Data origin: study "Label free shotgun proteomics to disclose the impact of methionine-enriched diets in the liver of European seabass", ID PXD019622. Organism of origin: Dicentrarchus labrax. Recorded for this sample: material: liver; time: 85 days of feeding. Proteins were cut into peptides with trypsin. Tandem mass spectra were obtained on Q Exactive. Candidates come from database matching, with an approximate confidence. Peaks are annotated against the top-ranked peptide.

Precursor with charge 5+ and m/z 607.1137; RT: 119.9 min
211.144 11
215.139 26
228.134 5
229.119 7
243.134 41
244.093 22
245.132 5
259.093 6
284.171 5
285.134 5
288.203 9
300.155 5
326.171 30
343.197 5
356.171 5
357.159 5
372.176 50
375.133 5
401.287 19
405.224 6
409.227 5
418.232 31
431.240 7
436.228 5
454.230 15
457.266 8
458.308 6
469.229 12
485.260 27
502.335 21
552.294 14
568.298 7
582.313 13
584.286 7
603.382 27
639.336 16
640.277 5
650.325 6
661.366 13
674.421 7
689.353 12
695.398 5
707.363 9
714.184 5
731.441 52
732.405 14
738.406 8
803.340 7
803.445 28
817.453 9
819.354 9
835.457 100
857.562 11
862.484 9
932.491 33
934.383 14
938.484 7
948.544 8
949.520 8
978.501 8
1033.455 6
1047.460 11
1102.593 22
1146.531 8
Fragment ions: 284.171 y2; 431.240 y3; 568.298 y4; 639.336 y5; 738.406 y6; 835.457 y7; 418.232 y7(2+); 948.544 y8; 243.134 b2; 372.176 b3; 485.260 b4; 582.313 b5; 695.398 b6; 938.484 b8; 215.139 a2; 457.266 a4; 326.171 int PLD; 356.171 int AHF; 405.224 int PVAH; 454.230 int PLDQ; 469.229 int EEIP; 552.294 int PVAHF; 689.353 int PVAHFH
Hits:
#1 IEEIPLDQVDLDKDSEMLIPVAHFHK [very strong, 99%]
Modified residues: none
Formula: C136H215N33O43S
Mass error: -1.7 ppm
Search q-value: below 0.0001
Species: Dicentrarchus labrax
Neutral mass: 3030.532 Da
Residues whose order the peaks leave open: I1-E2, D7-Q8, V9-L18, H25-K26